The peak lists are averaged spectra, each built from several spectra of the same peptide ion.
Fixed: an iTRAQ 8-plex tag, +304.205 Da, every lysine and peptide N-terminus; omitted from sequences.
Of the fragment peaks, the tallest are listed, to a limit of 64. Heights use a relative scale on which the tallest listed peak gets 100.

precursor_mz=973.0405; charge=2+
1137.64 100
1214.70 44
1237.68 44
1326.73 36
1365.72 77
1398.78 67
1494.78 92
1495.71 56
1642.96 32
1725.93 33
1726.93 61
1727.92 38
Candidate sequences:
  QDAIYELVEEK (90%)
Modifications: only the fixed ones | Formula: C73[13C]14H141N19[15N]2O28 | Intensity explained: 53% | Backbone bonds with an ion: 4 of 10 | Protein match: 4-hydroxy-3-methylbut-2-enyl diphosphate reductase, chloroplastic (ISPH, Q94B35) | Location: 357-367 | Organism: Arabidopsis thaliana | Stretches of unproven order: Q1-A3, I4-L7, V8-E9
Peak labels:
1137.64 100 b7+
1214.70 44 n/a
1237.68 44 n/a
1326.73 36 y8+
1365.72 77 b9+
1398.78 67 n/a
1494.78 92 b10+
1495.71 56 b10+ M+1
1642.96 32 n/a
1725.93 33 n/a
1726.93 61 n/a
1727.92 38 n/a

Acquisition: Sample species: Arabidopsis thaliana. Fragmentation used: CID. Expect fragment mass errors of up to 0.5 m/z.